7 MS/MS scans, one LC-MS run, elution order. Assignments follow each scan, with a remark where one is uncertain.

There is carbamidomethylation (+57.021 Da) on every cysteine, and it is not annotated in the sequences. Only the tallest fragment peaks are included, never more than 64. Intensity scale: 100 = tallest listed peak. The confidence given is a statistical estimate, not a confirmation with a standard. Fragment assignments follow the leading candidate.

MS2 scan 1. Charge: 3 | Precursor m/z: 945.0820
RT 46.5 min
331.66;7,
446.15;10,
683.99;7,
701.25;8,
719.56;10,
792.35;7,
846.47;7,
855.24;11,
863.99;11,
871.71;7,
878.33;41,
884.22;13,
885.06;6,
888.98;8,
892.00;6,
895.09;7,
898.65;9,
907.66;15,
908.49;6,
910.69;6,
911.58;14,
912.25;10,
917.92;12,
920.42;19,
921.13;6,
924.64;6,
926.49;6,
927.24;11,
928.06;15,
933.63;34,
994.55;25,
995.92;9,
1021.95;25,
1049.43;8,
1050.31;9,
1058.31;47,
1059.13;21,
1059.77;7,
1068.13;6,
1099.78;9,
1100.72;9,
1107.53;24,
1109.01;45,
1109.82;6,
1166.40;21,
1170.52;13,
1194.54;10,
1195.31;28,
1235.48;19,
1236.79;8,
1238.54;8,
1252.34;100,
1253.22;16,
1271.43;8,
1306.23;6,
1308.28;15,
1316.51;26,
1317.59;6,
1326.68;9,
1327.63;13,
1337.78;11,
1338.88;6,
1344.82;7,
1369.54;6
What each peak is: 792.35 (y7); 907.66 (y8 +D); 994.55 (y9 +S); 1107.53 (y10 +L); 1236.79 (y11 +E); 1337.78 (y12 +T); 884.22 (y16++); 1058.31 (y19++ +PNH); 1109.01 (y20++ +T); 1166.40 (y21++ +D); 1194.54 (y22++ +G); 1252.34 (y23++ +N[Deamidated]); 1316.51 (y24++ +E); 878.33 (y24+++); 446.15 (b4); 863.99 (b16++); 920.42 (b17++ +L); 1170.52 (b22++); 1235.48 (b23++ +E); 1099.78 (y20-H2O++); 701.25 (b7-H2O); 911.58 (b17-H2O++); 1050.31 (b20++ or b10-NH3); 908.49 (y8 isotope); 1338.88 (y12 isotope)
Rank 1: SNEN[Deamidated]GDTPNHPM[Oxidation]GQTELSDGQLEAFK [0.50] or SNENGDTPN[Deamidated]HPM[Oxidation]GQTELSDGQLEAFK [0.15] or SNENGDTPNHPM[Oxidation]GQ[Deamidated]TELSDGQLEAFK [0.15]
Too few site-determining ions to place the modification firmly.
Precursor neutral mass: 2832.224 Da

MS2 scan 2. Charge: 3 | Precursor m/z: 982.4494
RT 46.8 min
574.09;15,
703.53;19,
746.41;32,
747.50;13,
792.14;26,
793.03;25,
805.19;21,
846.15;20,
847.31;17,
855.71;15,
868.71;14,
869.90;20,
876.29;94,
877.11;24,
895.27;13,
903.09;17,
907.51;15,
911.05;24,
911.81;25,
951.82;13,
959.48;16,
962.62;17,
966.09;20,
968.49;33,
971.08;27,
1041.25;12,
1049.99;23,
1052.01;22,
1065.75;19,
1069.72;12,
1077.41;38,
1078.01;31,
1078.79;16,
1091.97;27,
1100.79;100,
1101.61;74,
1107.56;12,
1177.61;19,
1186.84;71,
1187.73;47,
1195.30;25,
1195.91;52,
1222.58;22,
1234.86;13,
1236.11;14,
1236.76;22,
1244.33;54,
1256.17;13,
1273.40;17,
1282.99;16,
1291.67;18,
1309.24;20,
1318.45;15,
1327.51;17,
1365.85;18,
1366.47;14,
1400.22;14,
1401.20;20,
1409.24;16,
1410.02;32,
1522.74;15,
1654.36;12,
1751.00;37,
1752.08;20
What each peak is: 907.51 (y8); 1107.56 (y10 +LS); 1236.76 (y11 +E); 1522.74 (y14 +GQT); 1751.00 (y16 +PM); 876.29 (y16++); 1049.99 (y19++ +PNH); 1100.79 (y20++ +T); 1186.84 (y22++ +GD); 1244.33 (y23++ +N[Deamidated]); 1365.85 (y25++ +NE); 1409.24 (y26++ +S); 746.41 (b7); 805.19 (b15++); 855.71 (b16++ +T); 1077.41 (b20++); 703.53 (b13-H2O++); 911.05 (y25+++ or b17-H2O++); 1177.61 (b11-H2O or y22-H2O++); 1400.22 (b26++ or y26-H2O++); 747.50 (b7 isotope); 1752.08 (y16 isotope)
Rank 1: KSNEN[Deamidated]GDTPNHPMGQTELSDGQLEAFK [0.90] or KSN[Deamidated]ENGDTPNHPMGQTELSDGQLEAFK [0.05]
Too few site-determining ions to place the modification firmly.
Monoisotopic mass: 2944.3145 Da
Precursor neutral mass: 2944.326 Da
Order not fixed by the main ion series: N3-E4, G6-D7, P9-H11, P12-M13, G14-Q15, L18-S19, G21-K27

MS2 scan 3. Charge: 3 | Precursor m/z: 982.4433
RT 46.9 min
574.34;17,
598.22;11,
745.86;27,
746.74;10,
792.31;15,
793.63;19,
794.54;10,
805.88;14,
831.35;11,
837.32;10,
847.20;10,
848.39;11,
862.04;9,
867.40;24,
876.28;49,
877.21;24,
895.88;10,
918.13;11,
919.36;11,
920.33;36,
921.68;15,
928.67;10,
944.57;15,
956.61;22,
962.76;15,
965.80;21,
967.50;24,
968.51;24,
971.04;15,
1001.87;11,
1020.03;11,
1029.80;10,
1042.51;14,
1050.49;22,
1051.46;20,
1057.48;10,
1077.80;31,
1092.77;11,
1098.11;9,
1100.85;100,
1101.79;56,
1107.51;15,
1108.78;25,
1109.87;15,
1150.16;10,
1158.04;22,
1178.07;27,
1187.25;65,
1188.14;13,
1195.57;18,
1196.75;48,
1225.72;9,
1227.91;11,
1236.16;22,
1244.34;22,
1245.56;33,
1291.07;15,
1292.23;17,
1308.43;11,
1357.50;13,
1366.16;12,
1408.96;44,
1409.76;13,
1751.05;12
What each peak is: 792.31 (y7); 1107.51 (y10 +LSD); 876.28 (y16++); 944.57 (y17++ +H); 1001.87 (y18++ +N[Deamidated]); 1050.49 (y19++ +P); 1100.85 (y20++ +T); 1187.25 (y22++ +GD); 1244.34 (y23++ +N); 1308.43 (y24++ +E); 1408.96 (y26++ +SN); 1195.57 (b11); 598.22 (b11++); 920.33 (b17++); 1020.03 (b19++ +LS); 1077.80 (b20++ +D); 1291.07 (b24++); 967.50 (b18-H2O++)
Rank 1: KSNENGDTPN[Deamidated]HPMGQTELSDGQLEAFK [0.45] or KSNEN[Deamidated]GDTPNHPMGQTELSDGQLEAFK [0.35]
Too few site-determining ions to place the modification firmly.
Precursor neutral mass: 2944.308 Da

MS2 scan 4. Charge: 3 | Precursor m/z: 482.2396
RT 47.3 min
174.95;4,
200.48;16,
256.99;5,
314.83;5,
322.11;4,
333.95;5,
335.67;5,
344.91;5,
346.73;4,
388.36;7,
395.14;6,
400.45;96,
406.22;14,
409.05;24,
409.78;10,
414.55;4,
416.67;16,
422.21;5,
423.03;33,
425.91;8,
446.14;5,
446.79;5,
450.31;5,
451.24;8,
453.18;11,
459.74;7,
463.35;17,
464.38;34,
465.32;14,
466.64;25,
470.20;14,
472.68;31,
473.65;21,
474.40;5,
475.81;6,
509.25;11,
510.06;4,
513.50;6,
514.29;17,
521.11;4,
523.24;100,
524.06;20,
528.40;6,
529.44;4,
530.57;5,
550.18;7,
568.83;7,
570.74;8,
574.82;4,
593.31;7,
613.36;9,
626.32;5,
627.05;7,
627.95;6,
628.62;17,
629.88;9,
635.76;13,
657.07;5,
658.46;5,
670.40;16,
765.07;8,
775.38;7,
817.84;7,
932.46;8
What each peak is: 464.38 (y9++); 344.91 (b7++); 409.05 (b8++ +E); 523.24 (b10++ +ID); 635.76 (b13++ +GAP); 670.40 (b7-H2O); 514.29 (b10-H2O++); 400.45 (y4 or b8-H2O++)
Rank 1: VTGMEVAEIDGAPR [0.40]
Precursor neutral mass: 1443.697 Da

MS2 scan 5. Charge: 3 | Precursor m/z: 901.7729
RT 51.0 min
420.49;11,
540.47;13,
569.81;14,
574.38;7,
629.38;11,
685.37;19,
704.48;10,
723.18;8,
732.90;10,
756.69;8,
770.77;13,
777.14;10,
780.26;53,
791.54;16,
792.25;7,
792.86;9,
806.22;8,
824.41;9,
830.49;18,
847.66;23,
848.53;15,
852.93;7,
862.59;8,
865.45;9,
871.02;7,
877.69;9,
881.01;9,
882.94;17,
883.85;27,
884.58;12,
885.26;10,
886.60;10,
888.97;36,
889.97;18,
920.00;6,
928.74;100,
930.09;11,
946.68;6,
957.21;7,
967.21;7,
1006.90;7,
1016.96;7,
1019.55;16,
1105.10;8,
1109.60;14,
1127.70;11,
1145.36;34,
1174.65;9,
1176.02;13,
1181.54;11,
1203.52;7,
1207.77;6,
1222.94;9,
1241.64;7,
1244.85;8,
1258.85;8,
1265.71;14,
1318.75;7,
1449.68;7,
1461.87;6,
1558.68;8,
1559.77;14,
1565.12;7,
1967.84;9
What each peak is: 704.48 (y6); 791.54 (y7 +S); 1203.52 (y11); 1318.75 (y12 +D); 1559.77 (y15 +PGS); 928.74 (y18++ +PTV); 847.66 (b8); 1241.64 (b12); 957.21 (b19++); 723.18 (y14-H2O++); 920.00 (y18-H2O++); 1127.70 (b11-NH3); 883.85 (b18-H2O++); 848.53 (b8 isotope)
Rank 1: ETM[Oxidation]KNAGVPTVPGSDGLLQ[Deamidated]STEEAVR [0.85]
Monoisotopic mass: 2702.3069 Da
Precursor neutral mass: 2702.297 Da
Order not fixed by the main ion series: E1-V8, P9-V11, G13-S14, G16-Q19, T21-R26

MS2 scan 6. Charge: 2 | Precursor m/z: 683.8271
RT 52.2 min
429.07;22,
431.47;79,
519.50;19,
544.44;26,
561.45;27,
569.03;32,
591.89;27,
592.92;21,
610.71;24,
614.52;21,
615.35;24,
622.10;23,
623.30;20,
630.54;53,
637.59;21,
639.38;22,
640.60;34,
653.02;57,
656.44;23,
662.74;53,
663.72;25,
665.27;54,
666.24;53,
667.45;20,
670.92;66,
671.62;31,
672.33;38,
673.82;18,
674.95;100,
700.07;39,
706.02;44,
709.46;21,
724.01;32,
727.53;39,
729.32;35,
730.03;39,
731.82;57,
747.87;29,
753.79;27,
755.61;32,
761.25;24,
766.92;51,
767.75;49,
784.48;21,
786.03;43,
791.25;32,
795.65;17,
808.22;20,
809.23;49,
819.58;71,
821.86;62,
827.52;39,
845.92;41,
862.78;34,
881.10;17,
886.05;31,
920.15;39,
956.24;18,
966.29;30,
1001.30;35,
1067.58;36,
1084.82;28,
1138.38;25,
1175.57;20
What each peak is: 431.47 (y4); 665.27 (y6 +SF); 821.86 (y7 +R); 561.45 (y5-NH3)
Rank 1: ADSPSSRSFGAQR with an M+1 precursor [0.35]
Precursor neutral mass: 1365.640 Da (M+1 peak)

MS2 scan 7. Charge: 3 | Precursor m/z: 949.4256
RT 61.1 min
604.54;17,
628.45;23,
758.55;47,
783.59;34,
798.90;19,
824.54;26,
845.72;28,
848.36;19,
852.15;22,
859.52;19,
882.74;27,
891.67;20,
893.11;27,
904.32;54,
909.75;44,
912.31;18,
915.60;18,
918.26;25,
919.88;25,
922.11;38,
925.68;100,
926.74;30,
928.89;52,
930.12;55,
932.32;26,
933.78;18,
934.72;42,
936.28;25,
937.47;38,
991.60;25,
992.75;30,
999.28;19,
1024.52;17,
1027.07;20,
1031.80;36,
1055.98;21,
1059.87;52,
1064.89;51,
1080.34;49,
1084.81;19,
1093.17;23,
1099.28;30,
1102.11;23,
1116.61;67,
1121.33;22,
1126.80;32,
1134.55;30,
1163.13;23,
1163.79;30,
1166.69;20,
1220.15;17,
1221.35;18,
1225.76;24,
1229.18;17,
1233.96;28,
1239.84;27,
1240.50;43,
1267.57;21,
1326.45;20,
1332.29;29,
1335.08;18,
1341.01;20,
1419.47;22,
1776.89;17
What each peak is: 859.52 (y13++); 1024.52 (y16++ +MQA); 1059.87 (y17++ +A); 1116.61 (y18++ +L); 824.54 (b15++); 904.32 (b16++ +C); 1064.89 (b19-H2O++)
Rank 1: ATVDDLLAMQACNLMCLPEN[Deamidated]YQM[Oxidation]K [0.35] or ATVDDLLAMQACNLMCLPENYQ[Deamidated]M[Oxidation]K [0.10] or ATVDDLLAMQACNLM[Oxidation]CLPEN[Deamidated]YQMK [0.05]
Too few site-determining ions to place the modification firmly.
Precursor neutral mass: 2845.255 Da

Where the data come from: The analysed material came from Arabidopsis thaliana. Strep II-tagged NAA10 (in Col-0 background) and HYPK (in hypk-3 mutant background) were expressed in transgenic Arabidopsis, and the tagged proteins were affinity-purified from leaves of six-week-old short-day soil-grown plants to identify interaction partners of the N-terminal acetyltransferase A complex by mass spectrometry. Sample conditions: material: leaf; time: 6 weeks after germination; medium: soil, short-day; extract: Strep-Tactin XT affinity pull-down eluate. Enzymatic digestion was performed using trypsin. Instrument and fragmentation method: Q Exactive HF, CID. Fragment m/z values are accurate only to about 0.5.